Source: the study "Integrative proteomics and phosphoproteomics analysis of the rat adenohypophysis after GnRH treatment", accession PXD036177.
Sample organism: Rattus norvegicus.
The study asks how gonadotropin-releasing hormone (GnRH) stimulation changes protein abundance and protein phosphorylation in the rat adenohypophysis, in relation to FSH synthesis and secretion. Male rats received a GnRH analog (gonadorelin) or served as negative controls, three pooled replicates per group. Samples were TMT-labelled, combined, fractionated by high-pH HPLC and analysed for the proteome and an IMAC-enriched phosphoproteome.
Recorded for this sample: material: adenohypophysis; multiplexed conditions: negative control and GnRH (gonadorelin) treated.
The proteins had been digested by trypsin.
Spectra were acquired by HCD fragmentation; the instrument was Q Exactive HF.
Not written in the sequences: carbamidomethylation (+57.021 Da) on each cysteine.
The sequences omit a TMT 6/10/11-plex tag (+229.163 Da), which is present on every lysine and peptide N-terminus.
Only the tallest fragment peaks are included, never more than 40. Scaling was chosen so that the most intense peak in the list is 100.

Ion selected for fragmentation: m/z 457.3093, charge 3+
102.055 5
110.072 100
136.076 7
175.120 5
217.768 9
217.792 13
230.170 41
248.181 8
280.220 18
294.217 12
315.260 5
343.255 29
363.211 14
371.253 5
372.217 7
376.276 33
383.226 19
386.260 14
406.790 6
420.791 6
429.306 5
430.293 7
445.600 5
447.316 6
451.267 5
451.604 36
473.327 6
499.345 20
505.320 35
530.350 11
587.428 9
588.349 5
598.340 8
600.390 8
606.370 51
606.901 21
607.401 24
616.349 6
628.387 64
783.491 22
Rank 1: KPGVGPK [fairly high, 90%]
PTMs: only the fixed ones
Molecular formula: C55[13C]12H115N12[15N]3O14
Mass error: -0.1 ppm
Matched intensity: 20%
Bond coverage: 5 of 6
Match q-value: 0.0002
Protein: tRNA (34-2'-O)-methyltransferase regulator WDR6 (Wdr6, Q5XFW6)
Location: 527-533
Precursor neutral mass: 1368.906 Da
Ions assigned: 376.276: y1 | 473.327: y2 | 530.350: y3 | 783.491: y6 | 587.428: b1 | 294.217: b1^2 | 371.253: b3^2 | 420.791: b4^2 | 230.170: tag ion